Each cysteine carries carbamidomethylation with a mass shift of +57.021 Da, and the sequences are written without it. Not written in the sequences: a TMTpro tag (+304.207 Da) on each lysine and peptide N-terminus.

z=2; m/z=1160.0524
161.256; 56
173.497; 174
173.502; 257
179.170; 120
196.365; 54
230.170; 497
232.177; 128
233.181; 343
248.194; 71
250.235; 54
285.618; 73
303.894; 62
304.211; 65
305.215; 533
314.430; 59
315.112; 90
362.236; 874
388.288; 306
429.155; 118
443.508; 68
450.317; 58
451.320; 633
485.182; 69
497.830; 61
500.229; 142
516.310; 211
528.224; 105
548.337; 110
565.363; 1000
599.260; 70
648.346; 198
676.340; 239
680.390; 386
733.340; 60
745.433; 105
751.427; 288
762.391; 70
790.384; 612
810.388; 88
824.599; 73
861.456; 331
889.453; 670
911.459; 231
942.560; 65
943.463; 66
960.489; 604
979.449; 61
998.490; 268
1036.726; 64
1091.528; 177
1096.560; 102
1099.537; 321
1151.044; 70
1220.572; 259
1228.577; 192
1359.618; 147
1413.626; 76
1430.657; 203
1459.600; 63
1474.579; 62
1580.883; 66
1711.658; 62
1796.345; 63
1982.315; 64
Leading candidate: GPGCNVAMETSCADNK
Posterior probability: 0.99
PTMs: only the fixed ones; Matched intensity: 72%; Taxon: Rattus norvegicus
Matched peaks:
305.215	intact tag
315.112	internal PGC
362.236	b1
429.155	internal PGCN
451.320	y1
516.310	b3
528.224	internal PGCNV
548.337	y2-NH3
565.363	y2
599.260	internal PGCNVA
648.346	a4
676.340	b4
680.390	y3
751.427	y4
762.391	a5
790.384	b5
861.456	a6
889.453	b6
911.459	y5
943.463	b7-NH3
960.489	b7
979.449	y15 2+
998.490	y6
1091.528	b8
1099.537	y7
1151.044	p-H2O 2+
1220.572	b9
1228.577	y8
1359.618	y9
1413.626	y10-NH3
1430.657	y10

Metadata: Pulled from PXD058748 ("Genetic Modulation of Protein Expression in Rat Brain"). The sample material stems from Rattus norvegicus. Experimental condition: material: whole brain. Enzyme used for proteolysis: trypsin. Tandem mass spectra were obtained on Orbitrap Fusion by means of HCD fragmentation.